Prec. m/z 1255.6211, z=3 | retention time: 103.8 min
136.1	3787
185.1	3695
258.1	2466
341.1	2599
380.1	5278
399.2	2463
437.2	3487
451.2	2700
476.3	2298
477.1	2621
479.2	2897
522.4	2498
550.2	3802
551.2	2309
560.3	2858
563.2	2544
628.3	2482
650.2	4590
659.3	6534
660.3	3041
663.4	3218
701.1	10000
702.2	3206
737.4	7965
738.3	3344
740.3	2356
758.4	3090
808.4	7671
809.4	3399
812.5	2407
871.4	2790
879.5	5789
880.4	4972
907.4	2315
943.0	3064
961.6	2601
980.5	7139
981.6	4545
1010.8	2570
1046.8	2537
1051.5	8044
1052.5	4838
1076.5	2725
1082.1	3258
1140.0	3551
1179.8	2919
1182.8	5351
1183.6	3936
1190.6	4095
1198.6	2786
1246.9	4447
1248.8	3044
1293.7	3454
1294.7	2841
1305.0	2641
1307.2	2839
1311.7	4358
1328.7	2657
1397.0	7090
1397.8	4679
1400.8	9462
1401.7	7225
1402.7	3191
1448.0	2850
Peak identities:
961.6	y11+
1076.5	y12+ +D
1190.6	y13+ +N
1400.8	y15+ +PL
701.1	y15++
808.4	y23+++
1397.0	y27++
560.3	b5+
758.4	b7+ +VV
871.4	b8+ +L
1182.8	b21++
740.3	b7-H2O+
1051.5	b10-H2O+
659.3	b6+ or y7+
1052.5	b10-H2O+ iso1
1401.7	y15+ iso1
Potential peptides:
#1 AEDEDVVLTPDGTREFLTFEVPLNDSGSAGLGVSVK at M+1 (very low)
#2 AEDEDVVLTPDGTR[Deamidated]EFLTFEVPLNDSGSAGLGVSVK (very low)
#3 AEDEDVVLTPDGTREFLTFEVPLN[Deamidated]DSGSAGLGVSVK (very low)
Measured neutral mass: 3763.841 Da (M+1 peak)

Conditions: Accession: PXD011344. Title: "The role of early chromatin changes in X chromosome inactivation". The sample material stems from Mus musculus. Sample conditions: strain: TX1072 female embryonic stem cell line or derived clone; material: embryonic stem cell nuclear extract; extract: anti-FLAG immunoprecipitation, on-bead digest. Enzyme: trypsin. Measured on Orbitrap Fusion (HCD). Fragment masses are of low resolution, good to about 0.5 m/z.